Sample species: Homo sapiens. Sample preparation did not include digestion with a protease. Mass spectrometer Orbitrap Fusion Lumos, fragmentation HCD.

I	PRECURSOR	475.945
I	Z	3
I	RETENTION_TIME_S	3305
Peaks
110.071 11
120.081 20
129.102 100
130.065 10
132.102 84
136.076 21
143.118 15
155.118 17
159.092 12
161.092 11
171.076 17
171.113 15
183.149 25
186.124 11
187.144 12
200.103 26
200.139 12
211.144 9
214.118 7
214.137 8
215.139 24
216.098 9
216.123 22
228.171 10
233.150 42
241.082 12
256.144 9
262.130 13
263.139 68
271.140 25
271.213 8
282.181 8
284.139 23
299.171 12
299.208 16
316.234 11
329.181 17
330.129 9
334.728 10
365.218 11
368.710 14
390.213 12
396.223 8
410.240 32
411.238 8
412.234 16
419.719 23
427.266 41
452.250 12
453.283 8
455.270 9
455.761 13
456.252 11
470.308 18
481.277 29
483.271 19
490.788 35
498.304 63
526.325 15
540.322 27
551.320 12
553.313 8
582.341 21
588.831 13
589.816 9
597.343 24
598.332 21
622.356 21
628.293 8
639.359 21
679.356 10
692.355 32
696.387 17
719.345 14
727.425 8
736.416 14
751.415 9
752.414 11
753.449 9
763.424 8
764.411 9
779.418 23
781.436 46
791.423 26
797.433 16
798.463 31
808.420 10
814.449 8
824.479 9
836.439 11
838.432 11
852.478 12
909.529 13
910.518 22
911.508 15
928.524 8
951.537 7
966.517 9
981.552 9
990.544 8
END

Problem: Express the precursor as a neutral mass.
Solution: 1424.813 Da, obtained as 3 × (m/z − 1.00728).

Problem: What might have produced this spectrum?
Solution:
* KVAQAPWKAVNTL (near certain)

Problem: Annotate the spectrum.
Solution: 132.102: y1, 159.092: imm W, 211.144: b2-NH3, 214.137: b4²⁺, 215.139: y2-H2O, 228.171: b2, 233.150: y2, 271.140: internal-AQA, 271.213: a3, 282.181: b3-NH3, 299.171: internal-VAQ, 299.208: b3, 329.181: y3-H2O, 410.240: b4-NH3, 412.234: internal-PWK, 427.266: b4, 455.270: b8²⁺, 455.761: y8-H2O²⁺, 456.252: y8-NH3²⁺, 470.308: a5, 481.277: b5-NH3, 483.271: internal-APWK, 490.788: b9²⁺, 498.304: b5, 540.322: b10²⁺, 582.341: internal-PWKAV, 588.831: b11-NH3²⁺, 597.343: b11²⁺, 639.359: b12-NH3²⁺, 696.387: internal-PWKAVN, 763.424: b7-H2O, 764.411: b7-NH3, 781.436: b7, 814.449: y7-NH3, 909.529: b8, 910.518: y8-H2O, 928.524: y8, 981.552: y9-H2O